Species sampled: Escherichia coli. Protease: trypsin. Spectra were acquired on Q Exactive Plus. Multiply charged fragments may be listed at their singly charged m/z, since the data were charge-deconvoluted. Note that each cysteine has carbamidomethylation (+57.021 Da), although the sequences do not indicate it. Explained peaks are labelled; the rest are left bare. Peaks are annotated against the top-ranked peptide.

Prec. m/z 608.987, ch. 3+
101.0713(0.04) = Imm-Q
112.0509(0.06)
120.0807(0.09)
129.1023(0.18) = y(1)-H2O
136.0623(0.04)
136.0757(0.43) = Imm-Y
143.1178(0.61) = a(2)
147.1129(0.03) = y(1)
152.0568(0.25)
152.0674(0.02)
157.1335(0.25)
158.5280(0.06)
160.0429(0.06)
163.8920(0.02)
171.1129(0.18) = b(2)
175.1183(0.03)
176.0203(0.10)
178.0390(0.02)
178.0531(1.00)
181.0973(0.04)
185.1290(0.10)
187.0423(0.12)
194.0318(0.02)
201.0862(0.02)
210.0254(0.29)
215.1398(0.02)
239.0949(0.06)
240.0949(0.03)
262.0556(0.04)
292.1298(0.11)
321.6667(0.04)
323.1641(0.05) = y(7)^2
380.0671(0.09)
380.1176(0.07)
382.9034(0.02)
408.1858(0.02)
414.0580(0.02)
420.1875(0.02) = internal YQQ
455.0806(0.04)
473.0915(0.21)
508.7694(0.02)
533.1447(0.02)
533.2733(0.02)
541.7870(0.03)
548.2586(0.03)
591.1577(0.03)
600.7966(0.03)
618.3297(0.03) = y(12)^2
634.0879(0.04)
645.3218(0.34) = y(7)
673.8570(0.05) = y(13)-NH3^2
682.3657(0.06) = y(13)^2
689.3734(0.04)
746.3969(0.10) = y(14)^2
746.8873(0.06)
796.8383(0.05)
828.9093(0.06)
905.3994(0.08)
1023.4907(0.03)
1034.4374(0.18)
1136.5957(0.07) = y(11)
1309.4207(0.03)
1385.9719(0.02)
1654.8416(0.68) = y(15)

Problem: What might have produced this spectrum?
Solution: AVYQQVISKYPGTDGAK
Estimated probability: 99%

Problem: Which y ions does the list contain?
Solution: y1, y7, y11, y12, y13, y14 and y15.

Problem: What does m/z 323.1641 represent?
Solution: The peak at m/z 323.1641 is y(7)^2: the last 7 residues (PGTDGAK), charge 2+.